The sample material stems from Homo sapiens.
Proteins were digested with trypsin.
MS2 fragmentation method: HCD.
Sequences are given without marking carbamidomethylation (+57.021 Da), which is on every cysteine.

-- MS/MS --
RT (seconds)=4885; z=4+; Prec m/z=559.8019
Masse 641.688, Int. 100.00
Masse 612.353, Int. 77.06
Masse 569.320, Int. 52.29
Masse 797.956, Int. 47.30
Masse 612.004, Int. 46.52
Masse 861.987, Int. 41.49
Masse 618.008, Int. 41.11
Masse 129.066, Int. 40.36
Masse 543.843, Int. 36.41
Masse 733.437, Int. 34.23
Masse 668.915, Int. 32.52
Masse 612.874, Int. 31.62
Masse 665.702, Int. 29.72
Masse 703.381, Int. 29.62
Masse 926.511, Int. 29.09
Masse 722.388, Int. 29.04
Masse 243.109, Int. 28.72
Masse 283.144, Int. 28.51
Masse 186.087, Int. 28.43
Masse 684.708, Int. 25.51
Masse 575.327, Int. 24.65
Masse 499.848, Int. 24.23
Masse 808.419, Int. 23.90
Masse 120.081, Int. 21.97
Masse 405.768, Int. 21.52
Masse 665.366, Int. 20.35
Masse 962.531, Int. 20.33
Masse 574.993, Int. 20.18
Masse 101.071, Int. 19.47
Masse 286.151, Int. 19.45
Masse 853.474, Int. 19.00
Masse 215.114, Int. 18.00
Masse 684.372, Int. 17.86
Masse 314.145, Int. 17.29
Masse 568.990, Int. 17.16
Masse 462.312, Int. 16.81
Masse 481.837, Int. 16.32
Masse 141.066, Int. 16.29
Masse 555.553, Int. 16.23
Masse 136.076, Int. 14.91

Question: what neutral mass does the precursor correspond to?
Subtract 1.00728 from the m/z and multiply the result by 4: 2235.178 Da.

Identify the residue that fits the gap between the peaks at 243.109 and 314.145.
Between the peaks lies a gap of 71.036, matching alanine (A), for which the residue mass is 71.037.

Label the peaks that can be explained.
| m/z | ion |
|---|---|
| 405.768 | y7++ |
| 462.312 | y8++ |
| 543.843 | y9++ |
| 668.915 | y11++ |
| 733.437 | y12++ |
| 797.956 | y13++ |
| 861.987 | y14++ |
| 574.993 | y14+++ |
| 926.511 | y15++ |
| 618.008 | y15+++ |
| 641.688 | y16+++ |
| 665.366 | y17+++ |
| 684.372 | y18+++ |
| 703.381 | y19+++ |
| 722.388 | y20+++ |
| 129.066 | b2 |
| 186.087 | b3 |
| 243.109 | b4 |
| 314.145 | b5 |
| 215.114 | y2-NH3 |
| 853.474 | y14-NH3++ |
| 101.071 | a2 |
| 286.151 | a5 |
| 136.076 | Y immonium |
| 575.327 | y14+++ isotope |
| 665.702 | y17+++ isotope |
| 684.708 | y18+++ isotope |

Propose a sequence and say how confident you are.
AGGGAAEQEELHYIPIRVLGR
Match probability: 99%
Could also be: -

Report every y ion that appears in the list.
y7, y8, y9, y11, y12, y13, y14, y15, y16, y17, y18, y19 and y20.

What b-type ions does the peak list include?
b2, b3, b4 and b5.